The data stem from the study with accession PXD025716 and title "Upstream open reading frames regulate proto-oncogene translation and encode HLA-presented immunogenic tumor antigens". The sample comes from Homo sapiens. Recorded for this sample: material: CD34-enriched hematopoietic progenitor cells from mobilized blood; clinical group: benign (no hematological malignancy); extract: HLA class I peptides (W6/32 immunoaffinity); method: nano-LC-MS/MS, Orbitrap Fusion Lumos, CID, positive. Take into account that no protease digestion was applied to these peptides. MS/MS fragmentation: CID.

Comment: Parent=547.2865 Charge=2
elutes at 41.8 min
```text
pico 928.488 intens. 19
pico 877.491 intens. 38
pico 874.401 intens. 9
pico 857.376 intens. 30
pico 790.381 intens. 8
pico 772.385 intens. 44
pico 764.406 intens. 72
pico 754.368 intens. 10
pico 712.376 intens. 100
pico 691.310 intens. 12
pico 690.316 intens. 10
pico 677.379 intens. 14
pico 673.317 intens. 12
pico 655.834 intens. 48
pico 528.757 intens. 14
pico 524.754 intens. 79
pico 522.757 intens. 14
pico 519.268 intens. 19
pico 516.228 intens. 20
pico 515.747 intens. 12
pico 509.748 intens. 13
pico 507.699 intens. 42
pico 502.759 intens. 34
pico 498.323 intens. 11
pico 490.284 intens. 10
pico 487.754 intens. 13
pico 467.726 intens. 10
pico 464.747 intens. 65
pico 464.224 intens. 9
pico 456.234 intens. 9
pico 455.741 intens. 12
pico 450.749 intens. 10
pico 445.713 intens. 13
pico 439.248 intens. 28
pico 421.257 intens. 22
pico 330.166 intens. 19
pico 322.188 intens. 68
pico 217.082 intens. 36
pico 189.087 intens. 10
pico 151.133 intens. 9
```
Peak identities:
  322.188 y2 +RF
  421.257 y3 +V
  677.379 y5 +QQ
  764.406 y6 +S
  877.491 y7 +I
  439.248 y7++
  217.082 b2 +SE
  330.166 b3 +I
  673.317 b6 +SQQ
  772.385 b7 +V
  928.488 b8 +R
  464.747 b8++
  754.368 b7-H2O
  455.741 b8-H2O++
  456.234 b8-NH3++
  189.087 a2
Best match: SEISQQVRF
Confidence: 0.99
Formula: C47H76N14O16; Calculated monoisotopic mass: 1092.5564 Da; Error: +1.9 ppm; Share of listed intensity explained: 46%; Bond coverage: 6 of 8; Organism: Homo sapiens; Observed mass: 1092.558 Da; Order taken from the database: S1-E2